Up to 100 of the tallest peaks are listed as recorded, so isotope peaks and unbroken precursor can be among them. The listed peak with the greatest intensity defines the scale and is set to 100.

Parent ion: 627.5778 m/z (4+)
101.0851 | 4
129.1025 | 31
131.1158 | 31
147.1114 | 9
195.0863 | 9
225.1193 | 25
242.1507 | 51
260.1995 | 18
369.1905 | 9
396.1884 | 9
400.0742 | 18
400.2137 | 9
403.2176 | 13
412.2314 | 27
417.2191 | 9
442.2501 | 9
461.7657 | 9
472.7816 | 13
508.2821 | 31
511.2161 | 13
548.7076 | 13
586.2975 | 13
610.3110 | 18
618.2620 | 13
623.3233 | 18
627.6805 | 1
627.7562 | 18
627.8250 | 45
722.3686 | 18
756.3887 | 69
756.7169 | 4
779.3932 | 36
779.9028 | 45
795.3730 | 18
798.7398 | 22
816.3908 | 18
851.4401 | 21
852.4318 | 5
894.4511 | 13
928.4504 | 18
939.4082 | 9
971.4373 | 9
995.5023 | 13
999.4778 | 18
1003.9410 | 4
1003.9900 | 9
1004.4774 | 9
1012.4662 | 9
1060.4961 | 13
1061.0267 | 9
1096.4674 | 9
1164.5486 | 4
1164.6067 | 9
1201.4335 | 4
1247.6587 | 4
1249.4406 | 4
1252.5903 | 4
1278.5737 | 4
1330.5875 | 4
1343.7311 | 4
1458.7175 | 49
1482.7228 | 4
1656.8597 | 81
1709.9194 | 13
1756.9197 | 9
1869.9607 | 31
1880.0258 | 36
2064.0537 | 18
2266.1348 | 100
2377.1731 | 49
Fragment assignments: 147.1114 y1 +K, 260.1995 y2 +L, 508.2821 y8²⁺, 1458.7175 y12, 779.3932 y13²⁺ +V, 1656.8597 y14 +V, 1869.9607 y16 +NV, 2064.0537 y18 +GH, 722.3686 y19³⁺ +T, 2266.1348 y20 +T, 798.7398 y21³⁺ +Q, 242.1507 b2 +LQ, 851.4401 b8, 1164.6067 b11 +VVD, 129.1025 y1-H2O, 442.2501 y7-NH3²⁺, 995.5023 y17-NH3²⁺, 2377.1731 y21-NH3, 225.1193 b2-NH3, 417.2191 b8-H2O²⁺, 795.3730 b15-H2O²⁺, 623.3233 parent-NH3⁴⁺, 195.0863 internal GH
Peptide: LQTTGHNVVVDVNDDRNQEILK, 99%
Modified residues: none | Calculated mass: 2506.2776 Da | Precursor error: +1.8 ppm | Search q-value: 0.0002

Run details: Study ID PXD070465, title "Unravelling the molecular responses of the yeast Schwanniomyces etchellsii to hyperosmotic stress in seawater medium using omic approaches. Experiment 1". Sample conditions: organism: Schwanniomyces etchellsii; strain: CECT 11406; material: yeast cells. Proteins were subjected to digestion with trypsin. The data come from TripleTOF 6600+.